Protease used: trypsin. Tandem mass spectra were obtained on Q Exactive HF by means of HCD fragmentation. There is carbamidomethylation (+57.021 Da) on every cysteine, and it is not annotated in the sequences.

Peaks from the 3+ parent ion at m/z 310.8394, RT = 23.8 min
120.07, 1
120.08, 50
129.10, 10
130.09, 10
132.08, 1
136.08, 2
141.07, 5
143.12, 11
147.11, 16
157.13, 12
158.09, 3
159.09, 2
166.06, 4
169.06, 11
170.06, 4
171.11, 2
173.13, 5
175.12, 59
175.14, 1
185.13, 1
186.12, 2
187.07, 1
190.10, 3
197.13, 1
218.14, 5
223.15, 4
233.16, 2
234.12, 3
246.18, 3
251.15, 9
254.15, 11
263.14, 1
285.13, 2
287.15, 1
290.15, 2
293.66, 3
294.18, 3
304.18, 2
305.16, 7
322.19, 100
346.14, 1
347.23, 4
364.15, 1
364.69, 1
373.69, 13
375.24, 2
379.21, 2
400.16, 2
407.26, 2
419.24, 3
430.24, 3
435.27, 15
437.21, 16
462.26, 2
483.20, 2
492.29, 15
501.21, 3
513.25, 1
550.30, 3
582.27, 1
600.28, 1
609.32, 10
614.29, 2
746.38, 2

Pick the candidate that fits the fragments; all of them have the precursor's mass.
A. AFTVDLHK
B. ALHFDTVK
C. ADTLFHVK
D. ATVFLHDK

ALHFDTVK, listed as B. Ion matches (b and y): 2 for A, 10 for B, 4 for C and 2 for D.

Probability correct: 0.99
Marked peaks: immonium F 120.08, y1-H2O 129.10, y1-NH3 130.09, y1 147.11, a2 157.13, b2 185.13, internal-LH-CO 223.15, y2 246.18, internal-LH 251.15, internal-HF 285.13, b3-H2O 304.18, b3 322.19, internal-FDT-H2O 346.14, y3 347.23, internal-FDT 364.15, y6-H2O^2 364.69, y6^2 373.69, internal-HFD 400.16, y7^2 430.24, y4 462.26, internal-HFDT 501.21, internal-LHFD 513.25, y5 609.32, y6 746.38